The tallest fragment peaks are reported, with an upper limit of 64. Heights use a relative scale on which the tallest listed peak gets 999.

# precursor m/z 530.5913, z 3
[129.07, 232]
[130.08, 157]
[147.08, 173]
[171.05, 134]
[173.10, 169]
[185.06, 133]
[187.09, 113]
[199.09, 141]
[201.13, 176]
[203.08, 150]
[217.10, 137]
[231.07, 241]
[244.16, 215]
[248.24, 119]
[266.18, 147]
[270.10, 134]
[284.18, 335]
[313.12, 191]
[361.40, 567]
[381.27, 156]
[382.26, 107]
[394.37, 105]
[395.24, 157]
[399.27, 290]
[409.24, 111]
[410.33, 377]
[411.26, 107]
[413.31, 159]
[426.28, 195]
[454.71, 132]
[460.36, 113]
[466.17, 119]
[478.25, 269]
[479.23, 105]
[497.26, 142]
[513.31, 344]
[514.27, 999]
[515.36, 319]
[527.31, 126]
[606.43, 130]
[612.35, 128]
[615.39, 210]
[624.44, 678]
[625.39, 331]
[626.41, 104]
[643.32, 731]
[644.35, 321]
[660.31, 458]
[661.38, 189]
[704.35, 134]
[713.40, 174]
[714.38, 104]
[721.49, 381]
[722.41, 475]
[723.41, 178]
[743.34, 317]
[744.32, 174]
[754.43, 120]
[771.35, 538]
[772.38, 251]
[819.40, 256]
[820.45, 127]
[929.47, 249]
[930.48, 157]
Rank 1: RLEDEQPPTLS(ph)PK
Estimated probability: 99%
Theoretical neutral mass: 1588.7498 Da
Matched intensity: 45%
Annotated peaks:
147.08 y1
244.16 y2
819.40 y7
410.33 y7^2
270.10 b2
399.27 b3
514.27 b4
643.32 b5
771.35 b6
426.28 y4-98
527.31 y5-98
381.27 b3-18
497.26 b4-17
713.40 b12-18^2
129.07 y1-18 or a1
361.40 y7-98^2 or y6^2
722.41 y6 or b12^2
515.36 b4 isotope
644.35 b5 isotope
772.38 b6 isotope
820.45 y7 isotope

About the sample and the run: Organism of origin: Mus musculus. Which instrument? Orbitrap Fusion Lumos. Fragment masses are of low resolution, good to about 0.5 m/z.